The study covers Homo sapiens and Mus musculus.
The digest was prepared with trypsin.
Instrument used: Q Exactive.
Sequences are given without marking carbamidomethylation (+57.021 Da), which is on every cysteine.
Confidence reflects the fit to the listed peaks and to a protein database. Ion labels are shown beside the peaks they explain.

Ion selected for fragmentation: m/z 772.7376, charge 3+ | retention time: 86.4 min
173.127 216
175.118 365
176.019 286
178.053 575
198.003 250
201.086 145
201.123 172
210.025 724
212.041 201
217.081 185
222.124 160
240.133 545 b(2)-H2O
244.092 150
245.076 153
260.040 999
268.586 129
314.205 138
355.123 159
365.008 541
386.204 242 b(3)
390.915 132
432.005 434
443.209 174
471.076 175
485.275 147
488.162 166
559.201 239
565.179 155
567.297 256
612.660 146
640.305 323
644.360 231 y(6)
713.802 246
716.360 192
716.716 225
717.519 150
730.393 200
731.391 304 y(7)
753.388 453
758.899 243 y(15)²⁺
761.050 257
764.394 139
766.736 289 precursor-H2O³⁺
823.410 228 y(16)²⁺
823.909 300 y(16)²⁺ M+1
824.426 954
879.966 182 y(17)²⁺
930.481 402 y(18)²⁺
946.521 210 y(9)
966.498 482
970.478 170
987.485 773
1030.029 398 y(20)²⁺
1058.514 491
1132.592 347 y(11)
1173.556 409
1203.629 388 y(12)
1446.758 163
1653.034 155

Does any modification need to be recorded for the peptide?
Negative.

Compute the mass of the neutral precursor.
2315.191 Da, which is the difference m/z − 1.00728 multiplied by 3.

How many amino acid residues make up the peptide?
Peptide length = 22 residues.

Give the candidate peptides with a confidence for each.
1. EKQATLEAEIAGESKSPAESIK, 0.99